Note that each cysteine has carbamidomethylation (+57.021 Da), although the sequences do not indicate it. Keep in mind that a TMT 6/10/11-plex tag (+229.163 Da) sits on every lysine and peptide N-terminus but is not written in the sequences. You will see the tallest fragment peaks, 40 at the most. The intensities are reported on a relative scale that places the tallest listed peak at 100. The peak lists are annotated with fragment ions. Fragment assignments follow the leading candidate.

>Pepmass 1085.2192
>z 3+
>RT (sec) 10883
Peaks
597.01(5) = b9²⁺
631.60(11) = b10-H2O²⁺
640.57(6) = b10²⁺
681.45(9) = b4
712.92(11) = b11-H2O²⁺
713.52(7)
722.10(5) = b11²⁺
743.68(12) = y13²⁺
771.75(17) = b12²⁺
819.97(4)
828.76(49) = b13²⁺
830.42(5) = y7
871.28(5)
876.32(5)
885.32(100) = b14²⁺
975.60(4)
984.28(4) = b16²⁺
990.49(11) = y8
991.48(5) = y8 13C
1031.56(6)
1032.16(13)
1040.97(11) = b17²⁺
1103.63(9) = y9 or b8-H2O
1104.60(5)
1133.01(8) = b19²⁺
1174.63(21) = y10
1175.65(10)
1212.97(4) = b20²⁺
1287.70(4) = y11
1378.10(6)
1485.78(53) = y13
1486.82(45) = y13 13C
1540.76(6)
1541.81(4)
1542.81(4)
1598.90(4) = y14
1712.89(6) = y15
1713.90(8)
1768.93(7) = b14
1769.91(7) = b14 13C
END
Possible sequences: {"ADHQPLTEASYVNLPTIALCNTDS[Formyl]PLR": "low, 60%", "ADHQPLTEASYVNLPTIALCNT[Formyl]DSPLR": "very low, 25%", "something else": "very low, 15%"}
Precursor neutral mass: 3252.636 Da

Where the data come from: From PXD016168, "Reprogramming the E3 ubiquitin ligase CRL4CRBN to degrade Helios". Sample source (organism): Homo sapiens. The sample: run type: fraction series; strain: Jurkat; material: cells; health: T-cell acute lymphoblastic leukemia cell line; time: 4 hours; tmt channels: vehicle (DMSO) x3, ALV1 1 µM, ALV2 1 µM; fraction: 24. Digestion protease: trypsin. The mass spectrometer used was Orbitrap Fusion Lumos, with CID as the fragmentation method. Expect fragment mass errors of up to 0.5 m/z.